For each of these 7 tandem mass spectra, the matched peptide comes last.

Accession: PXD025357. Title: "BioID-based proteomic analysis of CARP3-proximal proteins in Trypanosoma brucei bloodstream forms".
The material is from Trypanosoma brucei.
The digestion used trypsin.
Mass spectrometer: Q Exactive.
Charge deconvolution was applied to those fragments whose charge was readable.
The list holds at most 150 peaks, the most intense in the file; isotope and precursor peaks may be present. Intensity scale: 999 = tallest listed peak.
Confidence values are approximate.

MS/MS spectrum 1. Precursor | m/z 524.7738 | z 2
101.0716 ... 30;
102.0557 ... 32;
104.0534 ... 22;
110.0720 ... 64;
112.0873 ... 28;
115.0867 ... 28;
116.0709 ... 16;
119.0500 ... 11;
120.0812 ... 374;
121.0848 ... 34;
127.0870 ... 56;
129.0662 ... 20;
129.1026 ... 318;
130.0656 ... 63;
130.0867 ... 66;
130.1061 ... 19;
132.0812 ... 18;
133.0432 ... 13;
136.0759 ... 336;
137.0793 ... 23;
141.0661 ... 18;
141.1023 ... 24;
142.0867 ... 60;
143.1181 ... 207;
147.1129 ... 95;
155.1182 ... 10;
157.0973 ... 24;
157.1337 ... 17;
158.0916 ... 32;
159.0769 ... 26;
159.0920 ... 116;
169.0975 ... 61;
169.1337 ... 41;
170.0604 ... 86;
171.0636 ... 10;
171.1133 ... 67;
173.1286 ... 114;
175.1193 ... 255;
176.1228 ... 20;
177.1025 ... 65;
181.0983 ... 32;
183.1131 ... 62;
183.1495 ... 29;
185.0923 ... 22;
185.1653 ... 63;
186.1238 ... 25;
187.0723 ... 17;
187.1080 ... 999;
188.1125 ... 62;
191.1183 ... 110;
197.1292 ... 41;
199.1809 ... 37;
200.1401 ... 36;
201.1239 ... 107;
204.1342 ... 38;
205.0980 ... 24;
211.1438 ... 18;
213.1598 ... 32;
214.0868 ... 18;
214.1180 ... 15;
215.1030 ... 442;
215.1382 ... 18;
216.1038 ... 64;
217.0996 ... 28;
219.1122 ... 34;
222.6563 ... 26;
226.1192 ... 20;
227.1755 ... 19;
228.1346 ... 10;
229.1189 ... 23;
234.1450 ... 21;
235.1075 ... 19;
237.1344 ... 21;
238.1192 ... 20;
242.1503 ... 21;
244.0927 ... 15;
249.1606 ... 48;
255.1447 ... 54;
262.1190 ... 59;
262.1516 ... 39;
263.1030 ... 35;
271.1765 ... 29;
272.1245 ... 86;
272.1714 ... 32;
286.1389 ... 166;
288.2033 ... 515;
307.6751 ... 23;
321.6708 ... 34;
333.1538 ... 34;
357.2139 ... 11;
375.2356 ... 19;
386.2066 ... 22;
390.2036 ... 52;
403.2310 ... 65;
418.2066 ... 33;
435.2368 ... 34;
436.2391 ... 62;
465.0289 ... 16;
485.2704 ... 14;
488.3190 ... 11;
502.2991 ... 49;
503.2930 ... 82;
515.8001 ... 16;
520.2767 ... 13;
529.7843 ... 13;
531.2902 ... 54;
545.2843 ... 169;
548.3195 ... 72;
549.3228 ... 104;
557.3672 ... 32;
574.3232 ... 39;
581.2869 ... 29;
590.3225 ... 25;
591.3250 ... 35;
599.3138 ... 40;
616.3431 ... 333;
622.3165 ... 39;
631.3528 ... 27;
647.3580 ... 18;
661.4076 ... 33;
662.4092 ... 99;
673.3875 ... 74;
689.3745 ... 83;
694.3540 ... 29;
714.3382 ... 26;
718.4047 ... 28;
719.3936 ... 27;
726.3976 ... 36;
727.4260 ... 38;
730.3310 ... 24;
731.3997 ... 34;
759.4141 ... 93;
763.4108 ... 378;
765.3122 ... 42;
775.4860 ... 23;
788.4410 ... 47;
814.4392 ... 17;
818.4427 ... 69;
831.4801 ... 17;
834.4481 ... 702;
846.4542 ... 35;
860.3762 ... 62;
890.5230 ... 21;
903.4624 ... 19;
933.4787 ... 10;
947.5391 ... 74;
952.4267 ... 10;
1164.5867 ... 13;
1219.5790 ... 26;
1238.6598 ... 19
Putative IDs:
1. DVAFNVDLR [99%]
Intensity explained: 51%
Taxon: Trypanosoma brucei
Residues the ladder does not order: D1-V2
Fragment annotation:
imm(R-NH3) 112.09
imm(F) 120.08
imm(F) 13C 121.08
int VA-CO 143.12
y1-NH3 158.09
int VA 171.11
y1 175.12
y1 13C 176.12
int NV-CO 186.12
a2 187.11
a2 13C 188.11
int AF-CO 191.12
int DL-CO 201.12
int NV 214.12
b2 215.10
b2 13C 216.10
int AF 219.11
int DL 229.12
int FN 262.12
y2-NH3 271.18
b3 286.14
y2 288.20
int AFN 333.15
y3-NH3 386.21
y3 403.23
y4-NH3 485.27
y4 502.30
y5-NH3 599.31
y5 616.34
y6 763.41
y7 834.45

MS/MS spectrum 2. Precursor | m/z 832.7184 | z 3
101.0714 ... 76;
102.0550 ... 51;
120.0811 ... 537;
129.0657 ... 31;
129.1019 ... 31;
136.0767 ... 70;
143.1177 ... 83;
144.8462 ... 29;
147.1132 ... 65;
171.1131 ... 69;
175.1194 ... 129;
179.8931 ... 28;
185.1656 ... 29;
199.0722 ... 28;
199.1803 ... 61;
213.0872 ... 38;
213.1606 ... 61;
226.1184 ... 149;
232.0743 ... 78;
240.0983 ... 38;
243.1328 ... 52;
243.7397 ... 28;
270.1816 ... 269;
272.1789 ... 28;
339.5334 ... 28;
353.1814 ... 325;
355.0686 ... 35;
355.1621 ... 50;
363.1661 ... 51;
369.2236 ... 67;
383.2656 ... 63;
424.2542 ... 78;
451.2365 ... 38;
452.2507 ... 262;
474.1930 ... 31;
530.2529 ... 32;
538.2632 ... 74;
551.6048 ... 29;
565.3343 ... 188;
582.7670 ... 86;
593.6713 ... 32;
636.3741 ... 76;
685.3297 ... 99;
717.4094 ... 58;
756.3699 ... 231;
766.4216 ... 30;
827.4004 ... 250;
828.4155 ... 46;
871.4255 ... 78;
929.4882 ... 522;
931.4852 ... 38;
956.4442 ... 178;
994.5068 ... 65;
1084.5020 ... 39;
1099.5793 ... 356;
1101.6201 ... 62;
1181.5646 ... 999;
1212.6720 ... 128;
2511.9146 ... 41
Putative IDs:
1. AC(cam)EYTTILESFPQEAAFSFER [99%]
Intensity explained: 47%
Taxon: Trypanosoma brucei
Residues the ladder does not order: A1-C2, E3-F11, F19-E20
Fragment annotation:
imm(Q) 101.07
imm(E) 102.06
imm(F) 120.08
imm(Y) 136.08
y1 175.12
y3++ 226.12
b2 232.07
int LE 243.13
int PQE 355.16
y3 451.24
y4 538.26
y10-NH3++ 582.77
y5 685.33
y6 756.37
y7 827.40
y8 956.44
y9 1084.50
y10 1181.56

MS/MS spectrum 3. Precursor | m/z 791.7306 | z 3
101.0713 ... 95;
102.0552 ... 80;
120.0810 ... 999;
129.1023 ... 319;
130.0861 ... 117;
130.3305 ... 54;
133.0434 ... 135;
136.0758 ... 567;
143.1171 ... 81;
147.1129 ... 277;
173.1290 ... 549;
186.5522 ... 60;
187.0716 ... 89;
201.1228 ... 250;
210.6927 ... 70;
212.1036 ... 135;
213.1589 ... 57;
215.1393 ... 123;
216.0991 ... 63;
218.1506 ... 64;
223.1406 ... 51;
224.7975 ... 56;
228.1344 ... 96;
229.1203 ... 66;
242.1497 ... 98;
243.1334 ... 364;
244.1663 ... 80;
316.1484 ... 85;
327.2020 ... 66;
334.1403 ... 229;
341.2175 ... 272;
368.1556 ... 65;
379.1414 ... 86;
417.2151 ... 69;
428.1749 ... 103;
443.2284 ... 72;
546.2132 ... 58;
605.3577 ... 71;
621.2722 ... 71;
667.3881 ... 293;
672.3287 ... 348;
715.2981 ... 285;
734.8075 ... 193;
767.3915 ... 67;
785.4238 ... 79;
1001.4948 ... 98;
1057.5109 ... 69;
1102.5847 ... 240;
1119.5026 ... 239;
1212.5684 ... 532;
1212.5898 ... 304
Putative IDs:
1. IEAFC(cam)IVQLSPNTDIGYYAAK [90%]
Intensity explained: 60%
Taxon: Trypanosoma brucei
Residues the ladder does not order: I1-E2, A3-C5, I6-S10, P11-N12, T13-D14, G16-A19
Fragment annotation:
imm(Q) 101.07
imm(E) 102.06
imm(F) 120.08
y1-H2O 129.10
y1-NH3 130.09
imm(C(cam)) 133.04
imm(Y) 136.08
y1 147.11
y2-NH3 201.12
int PN 212.10
int IV 213.16
a2 215.14
int NT 216.10
y2 218.15
int VQ 228.13
int DI 229.12
int QL 242.15
b2 243.13
int IVQ 341.22
int AFC(cam) 379.14
int PNTD 428.17
b4-H2O 443.23
b5 621.27
y6 672.33
y7 785.42
y9 1001.49
y19-NH3++ 1057.51
y11 1212.59

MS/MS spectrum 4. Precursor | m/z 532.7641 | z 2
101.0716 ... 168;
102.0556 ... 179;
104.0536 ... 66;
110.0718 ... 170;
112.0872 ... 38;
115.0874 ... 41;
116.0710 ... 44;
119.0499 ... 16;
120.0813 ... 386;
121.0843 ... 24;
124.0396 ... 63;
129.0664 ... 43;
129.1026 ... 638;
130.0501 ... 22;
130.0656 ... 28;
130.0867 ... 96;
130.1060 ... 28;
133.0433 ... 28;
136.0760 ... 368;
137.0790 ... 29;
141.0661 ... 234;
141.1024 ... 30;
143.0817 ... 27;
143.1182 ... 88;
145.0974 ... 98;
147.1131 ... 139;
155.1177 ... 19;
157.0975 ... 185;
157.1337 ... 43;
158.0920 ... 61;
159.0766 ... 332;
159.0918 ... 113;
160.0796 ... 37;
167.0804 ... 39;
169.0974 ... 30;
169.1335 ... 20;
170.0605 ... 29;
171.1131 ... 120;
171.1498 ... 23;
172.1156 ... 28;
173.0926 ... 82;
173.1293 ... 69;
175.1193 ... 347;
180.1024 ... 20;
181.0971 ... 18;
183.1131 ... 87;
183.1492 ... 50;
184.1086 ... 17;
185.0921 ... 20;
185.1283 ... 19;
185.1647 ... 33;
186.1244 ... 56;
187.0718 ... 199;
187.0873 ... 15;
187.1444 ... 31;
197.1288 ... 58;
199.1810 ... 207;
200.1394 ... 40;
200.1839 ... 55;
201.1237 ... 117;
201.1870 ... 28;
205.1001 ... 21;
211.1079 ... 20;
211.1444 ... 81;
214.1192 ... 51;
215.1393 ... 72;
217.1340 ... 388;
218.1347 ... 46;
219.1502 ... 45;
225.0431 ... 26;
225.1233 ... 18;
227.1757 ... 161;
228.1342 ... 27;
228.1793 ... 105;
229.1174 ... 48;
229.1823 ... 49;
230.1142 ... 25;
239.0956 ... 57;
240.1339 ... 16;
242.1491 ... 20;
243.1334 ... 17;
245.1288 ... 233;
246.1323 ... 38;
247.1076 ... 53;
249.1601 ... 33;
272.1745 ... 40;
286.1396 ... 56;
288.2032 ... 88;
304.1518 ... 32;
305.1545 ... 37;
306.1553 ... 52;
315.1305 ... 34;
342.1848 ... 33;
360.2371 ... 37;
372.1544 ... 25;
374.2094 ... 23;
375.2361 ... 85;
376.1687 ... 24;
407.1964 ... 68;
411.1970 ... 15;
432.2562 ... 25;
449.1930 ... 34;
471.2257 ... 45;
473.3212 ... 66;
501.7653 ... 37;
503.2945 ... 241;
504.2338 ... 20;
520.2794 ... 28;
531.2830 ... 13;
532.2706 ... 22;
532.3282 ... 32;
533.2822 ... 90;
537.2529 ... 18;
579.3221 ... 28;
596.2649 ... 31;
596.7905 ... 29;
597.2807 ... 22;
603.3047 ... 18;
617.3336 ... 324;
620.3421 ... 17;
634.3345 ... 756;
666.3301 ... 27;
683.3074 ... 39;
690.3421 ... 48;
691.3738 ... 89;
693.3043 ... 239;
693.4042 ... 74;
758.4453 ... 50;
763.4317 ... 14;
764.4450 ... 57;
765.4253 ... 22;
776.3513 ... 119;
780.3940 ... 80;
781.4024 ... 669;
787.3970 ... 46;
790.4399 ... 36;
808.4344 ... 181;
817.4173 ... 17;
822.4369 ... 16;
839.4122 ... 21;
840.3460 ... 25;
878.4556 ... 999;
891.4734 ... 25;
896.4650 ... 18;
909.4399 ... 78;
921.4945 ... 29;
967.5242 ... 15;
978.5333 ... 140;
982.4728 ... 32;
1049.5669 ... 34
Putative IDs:
1. GEPFMQSIR [99%]
Intensity explained: 36%
Taxon: Trypanosoma brucei
Residues the ladder does not order: G1-E2
Fragment annotation:
imm(Q) 101.07
imm(E) 102.06
imm(M) 104.05
imm(R-NH3) 112.09
imm(F) 120.08
imm(F) 13C 121.08
y1-NH3 158.09
a2 159.08
a2 13C 160.08
y1 175.12
b2 187.07
y2 288.20
y3 375.24
int PFM 376.17
y4 503.29
y5 634.33
y6 781.40
y7 878.46

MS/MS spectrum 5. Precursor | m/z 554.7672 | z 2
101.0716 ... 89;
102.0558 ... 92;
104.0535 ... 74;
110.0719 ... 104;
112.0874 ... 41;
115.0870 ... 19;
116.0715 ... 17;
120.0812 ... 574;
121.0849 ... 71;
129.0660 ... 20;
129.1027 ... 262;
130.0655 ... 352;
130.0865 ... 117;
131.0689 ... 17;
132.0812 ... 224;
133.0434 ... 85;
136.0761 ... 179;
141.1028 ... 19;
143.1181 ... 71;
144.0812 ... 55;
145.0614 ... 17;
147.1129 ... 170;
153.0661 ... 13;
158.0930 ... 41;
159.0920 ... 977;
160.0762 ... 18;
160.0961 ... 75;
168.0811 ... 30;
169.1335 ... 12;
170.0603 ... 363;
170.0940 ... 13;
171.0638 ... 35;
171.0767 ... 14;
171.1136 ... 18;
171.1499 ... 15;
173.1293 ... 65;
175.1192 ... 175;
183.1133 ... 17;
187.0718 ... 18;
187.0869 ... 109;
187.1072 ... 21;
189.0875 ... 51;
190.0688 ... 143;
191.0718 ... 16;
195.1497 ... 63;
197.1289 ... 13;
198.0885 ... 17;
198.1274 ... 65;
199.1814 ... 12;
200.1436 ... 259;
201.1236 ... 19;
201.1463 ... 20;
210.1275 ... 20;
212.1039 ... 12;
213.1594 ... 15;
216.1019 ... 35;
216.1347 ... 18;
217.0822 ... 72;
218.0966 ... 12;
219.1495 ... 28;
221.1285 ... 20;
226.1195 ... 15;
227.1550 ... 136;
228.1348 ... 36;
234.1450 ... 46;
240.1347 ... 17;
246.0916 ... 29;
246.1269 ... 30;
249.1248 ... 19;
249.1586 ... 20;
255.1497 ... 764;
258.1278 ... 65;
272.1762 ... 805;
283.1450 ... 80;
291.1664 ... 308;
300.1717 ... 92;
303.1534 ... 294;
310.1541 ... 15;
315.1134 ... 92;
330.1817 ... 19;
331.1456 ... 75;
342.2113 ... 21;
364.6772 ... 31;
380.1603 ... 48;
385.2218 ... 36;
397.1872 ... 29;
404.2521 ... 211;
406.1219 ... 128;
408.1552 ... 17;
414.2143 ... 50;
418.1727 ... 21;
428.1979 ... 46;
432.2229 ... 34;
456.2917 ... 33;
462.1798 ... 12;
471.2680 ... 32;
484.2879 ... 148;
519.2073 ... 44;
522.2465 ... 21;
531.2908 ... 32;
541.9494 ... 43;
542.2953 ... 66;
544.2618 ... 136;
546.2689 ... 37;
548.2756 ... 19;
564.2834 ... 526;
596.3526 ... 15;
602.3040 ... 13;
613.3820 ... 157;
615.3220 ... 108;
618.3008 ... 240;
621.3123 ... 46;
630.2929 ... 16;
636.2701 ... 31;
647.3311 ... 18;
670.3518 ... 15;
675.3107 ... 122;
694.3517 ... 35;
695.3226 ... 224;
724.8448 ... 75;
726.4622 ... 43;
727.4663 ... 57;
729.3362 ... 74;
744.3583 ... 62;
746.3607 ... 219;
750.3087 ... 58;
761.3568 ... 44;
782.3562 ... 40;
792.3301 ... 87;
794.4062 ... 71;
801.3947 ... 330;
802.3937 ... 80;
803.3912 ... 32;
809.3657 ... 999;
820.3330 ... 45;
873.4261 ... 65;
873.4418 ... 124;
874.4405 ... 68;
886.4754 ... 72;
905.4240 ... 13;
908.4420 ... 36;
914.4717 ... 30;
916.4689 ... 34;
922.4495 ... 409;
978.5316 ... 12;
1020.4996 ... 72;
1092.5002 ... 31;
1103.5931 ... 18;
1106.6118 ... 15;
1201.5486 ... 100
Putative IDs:
1. WLNMC(cam)IGSK [99%]
Intensity explained: 39%
Taxon: Trypanosoma brucei
Residues the ladder does not order: none
Fragment annotation:
imm(M) 104.05
y1-H2O 129.10
y1-NH3 130.09
imm(C(cam)) 133.04
y1 147.11
imm(W) 159.09
imm(W) 13C 160.10
y2-H2O 216.13
y2 234.15
a2 272.18
y3 291.17
b2 300.17
int C(cam)IG 331.15
b3-NH3 397.19
y4 404.25
int NMC(cam) 406.12
b3 414.21
int C(cam)IGS 418.17
int LNMC(cam) 519.21
y5-H2O 546.27
y5 564.28
y6 695.32
y7 809.37
y8-NH3 905.42
y8 922.45

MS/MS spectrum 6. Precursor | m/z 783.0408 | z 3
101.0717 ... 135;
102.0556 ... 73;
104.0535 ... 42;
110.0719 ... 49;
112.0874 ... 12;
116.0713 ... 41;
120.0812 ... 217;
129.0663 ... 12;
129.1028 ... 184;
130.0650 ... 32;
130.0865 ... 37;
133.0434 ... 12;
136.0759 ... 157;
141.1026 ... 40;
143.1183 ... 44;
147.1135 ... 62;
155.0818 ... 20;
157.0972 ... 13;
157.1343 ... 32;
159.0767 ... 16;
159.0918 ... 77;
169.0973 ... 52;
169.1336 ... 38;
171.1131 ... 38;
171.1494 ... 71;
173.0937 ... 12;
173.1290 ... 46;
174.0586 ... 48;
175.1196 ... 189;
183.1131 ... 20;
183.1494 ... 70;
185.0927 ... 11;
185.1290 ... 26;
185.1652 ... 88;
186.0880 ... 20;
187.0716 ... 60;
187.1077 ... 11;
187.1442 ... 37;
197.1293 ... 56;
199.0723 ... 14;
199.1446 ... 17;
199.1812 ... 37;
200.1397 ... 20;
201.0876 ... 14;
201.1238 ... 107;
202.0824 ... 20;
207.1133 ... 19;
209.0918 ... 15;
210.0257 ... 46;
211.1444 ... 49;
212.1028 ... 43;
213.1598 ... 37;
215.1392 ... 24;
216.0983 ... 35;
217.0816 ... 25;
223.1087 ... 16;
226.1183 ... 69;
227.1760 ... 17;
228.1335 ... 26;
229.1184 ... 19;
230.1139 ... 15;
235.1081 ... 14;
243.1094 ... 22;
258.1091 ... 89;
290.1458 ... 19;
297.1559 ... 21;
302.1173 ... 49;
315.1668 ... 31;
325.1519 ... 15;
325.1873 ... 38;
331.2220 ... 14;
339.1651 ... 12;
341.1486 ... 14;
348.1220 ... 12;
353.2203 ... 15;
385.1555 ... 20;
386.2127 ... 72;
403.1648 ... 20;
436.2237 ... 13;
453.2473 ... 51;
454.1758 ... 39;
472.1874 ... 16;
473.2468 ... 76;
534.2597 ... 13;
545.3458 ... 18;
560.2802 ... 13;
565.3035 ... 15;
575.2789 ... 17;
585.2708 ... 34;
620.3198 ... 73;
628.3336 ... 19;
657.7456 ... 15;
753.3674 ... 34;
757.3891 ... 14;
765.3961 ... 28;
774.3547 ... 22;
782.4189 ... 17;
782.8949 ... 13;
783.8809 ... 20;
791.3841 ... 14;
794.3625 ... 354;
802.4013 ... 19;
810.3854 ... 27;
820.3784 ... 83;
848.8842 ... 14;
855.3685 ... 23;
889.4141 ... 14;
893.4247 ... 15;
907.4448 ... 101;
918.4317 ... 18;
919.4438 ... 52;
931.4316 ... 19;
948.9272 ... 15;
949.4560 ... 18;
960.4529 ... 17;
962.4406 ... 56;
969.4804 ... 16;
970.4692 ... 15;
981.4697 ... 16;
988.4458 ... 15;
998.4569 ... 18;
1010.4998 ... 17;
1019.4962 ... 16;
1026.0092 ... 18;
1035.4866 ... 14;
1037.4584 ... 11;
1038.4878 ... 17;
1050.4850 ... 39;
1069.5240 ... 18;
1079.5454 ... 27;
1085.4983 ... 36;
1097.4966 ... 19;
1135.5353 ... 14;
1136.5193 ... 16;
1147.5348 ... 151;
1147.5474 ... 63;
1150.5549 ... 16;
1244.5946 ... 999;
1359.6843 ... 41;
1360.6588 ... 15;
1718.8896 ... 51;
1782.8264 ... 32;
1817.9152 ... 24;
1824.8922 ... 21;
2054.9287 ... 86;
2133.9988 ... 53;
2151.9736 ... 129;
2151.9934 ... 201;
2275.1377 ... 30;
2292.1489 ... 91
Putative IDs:
1. (ac)-MQTC(cam)LLSNIPPC(cam)TEDELKR [90%]
Intensity explained: 26%
Taxon: Trypanosoma brucei
Residues the ladder does not order: C4-I9, C12-D15, E16-K18
Fragment annotation:
imm(Q) 101.07
imm(E) 102.06
imm(M) 104.05
imm(R-NH3) 112.09
imm(C(cam)) 133.04
b1 174.06
y1 175.12
y3-NH3++ 200.14
int LSN-H2O 297.16
b2 302.12
int LSN 315.17
int NIP 325.19
b3-H2O 385.16
b3 403.16
y4 545.35
y8 1050.49
y9 1147.55
y10 1244.59

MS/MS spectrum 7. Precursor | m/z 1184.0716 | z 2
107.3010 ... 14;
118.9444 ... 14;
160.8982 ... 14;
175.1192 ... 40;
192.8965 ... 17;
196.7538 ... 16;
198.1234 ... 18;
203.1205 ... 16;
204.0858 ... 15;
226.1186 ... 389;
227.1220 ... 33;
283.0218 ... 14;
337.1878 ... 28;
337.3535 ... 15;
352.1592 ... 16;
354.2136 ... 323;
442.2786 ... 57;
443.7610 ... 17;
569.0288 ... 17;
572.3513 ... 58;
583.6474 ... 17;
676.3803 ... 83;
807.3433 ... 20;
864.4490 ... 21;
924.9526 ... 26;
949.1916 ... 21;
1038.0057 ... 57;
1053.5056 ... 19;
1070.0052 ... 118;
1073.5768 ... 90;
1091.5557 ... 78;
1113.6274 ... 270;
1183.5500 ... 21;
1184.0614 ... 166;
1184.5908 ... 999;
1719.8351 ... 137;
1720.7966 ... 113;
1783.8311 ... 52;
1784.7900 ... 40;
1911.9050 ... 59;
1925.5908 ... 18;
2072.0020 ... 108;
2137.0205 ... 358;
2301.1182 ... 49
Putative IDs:
1. MVPQKPM(ox)C(cam)VEVFNDYAPLGR [90%]
Intensity explained: 27%
Residues the ladder does not order: M1-V2, P3-Q4, P6-D14, Y15-A16, P17-G19
Fragment annotation:
y1 175.12
a2 203.12
int PQK 354.21
y4 442.28
y6 676.38
y15 1783.83
y16 1911.91
b18-CH4SO 2072.00
y18 2137.02